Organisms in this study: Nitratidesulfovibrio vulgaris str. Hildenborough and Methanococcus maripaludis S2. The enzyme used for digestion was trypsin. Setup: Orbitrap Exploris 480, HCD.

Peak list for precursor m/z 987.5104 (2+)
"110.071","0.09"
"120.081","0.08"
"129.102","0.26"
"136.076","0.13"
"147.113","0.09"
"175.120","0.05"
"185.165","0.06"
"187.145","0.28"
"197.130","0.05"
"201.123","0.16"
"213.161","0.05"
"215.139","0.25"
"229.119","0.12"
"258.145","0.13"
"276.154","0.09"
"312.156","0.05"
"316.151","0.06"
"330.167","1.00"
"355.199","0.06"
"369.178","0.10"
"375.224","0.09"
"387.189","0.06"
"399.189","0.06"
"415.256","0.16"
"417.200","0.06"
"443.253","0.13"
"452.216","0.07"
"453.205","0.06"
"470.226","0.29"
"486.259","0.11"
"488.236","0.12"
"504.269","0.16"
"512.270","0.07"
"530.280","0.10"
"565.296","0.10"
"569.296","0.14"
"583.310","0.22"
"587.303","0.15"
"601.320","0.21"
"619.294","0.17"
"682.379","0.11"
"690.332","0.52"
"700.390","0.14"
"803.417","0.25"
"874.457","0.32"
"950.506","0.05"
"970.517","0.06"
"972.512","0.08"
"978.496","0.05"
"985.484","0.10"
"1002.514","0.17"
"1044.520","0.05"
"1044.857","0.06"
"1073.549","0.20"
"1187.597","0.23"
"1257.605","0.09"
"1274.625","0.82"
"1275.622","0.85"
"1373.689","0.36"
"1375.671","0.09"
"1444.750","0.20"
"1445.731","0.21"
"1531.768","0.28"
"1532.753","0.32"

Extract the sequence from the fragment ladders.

With a charge of 2+, the precursor at m/z 987.5104 amounts to 1973.006 Da as a neutral molecule.

y series | from C-terminus | start H2O + H+ (19.018):
y1 147.113: +128.095 = K
y2 276.154: +129.041 = E
y3 375.224: +99.070 = V
y4 504.269: +129.045 = E
y5 619.294: +115.025 = D
y6 690.332: +71.038 = A
y7 803.417: +113.085 = L/I
y8 874.457: +71.040 = A
y9 1002.514: +128.057 = Q
y10 1073.549: +71.035 = A
y11 1187.597: +114.048 = N
y12 1274.625: +87.028 = S
y13 1373.689: +99.064 = V
y15 1531.768: +158.079 = a gap, perhaps A + S, or G + T
Delta mass, final y ion to intact peptide (MH+): 442.25 = an unread stretch

Series: b; read from: N-terminus; start: a proton (1.007):
b2 215.139: +214.132 = a gap, perhaps L/I + T
b3 330.167: +115.028 = D
b4 443.253: +113.086 = L/I
b5 530.280: +87.027 = S
b6 601.320: +71.040 = A
b7 700.390: +99.070 = V
b? 972.512: +272.122 = an unread stretch

What the steps support is {214.132}DLSAVSNAQALADEVEK; they leave the rest open. Mass does not tell L from I, so L stands for either.

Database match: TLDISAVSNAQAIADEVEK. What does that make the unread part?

The gap of 214.132 is TL, calculated 214.132.
The peptide's calculated mass is 1972.995 Da.

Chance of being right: 99%
What each peak is:
  147.113 y1 +K
  276.154 y2 +E
  375.224 y3 +V
  504.269 y4 +E
  619.294 y5 +D
  690.332 y6 +A
  803.417 y7 +I
  874.457 y8 +A
  1002.514 y9 +Q
  1073.549 y10 +A
  1187.597 y11 +N
  1274.625 y12 +S
  1373.689 y13 +V
  1444.750 y14 +A
  1531.768 y15 +S
  215.139 b2 +TL
  330.167 b3 +D
  443.253 b4 +I
  530.280 b5 +S
  601.320 b6 +A
  700.390 b7 +V
  972.512 b10 +SNA
  129.102 y1-H2O
  258.145 y2-H2O
  486.259 y4-H2O
  985.484 y9-NH3
  1257.605 y12-NH3
  197.130 b2-H2O
  312.156 b3-H2O
  512.270 b5-H2O
  583.310 b6-H2O
  682.379 b7-H2O
  187.145 a2
  415.256 a4
  978.496 precursor-H2O²⁺
  201.123 internal IS
  229.119 internal LD
  316.151 internal DIS
  387.189 internal DISA
  1275.622 y12 M+1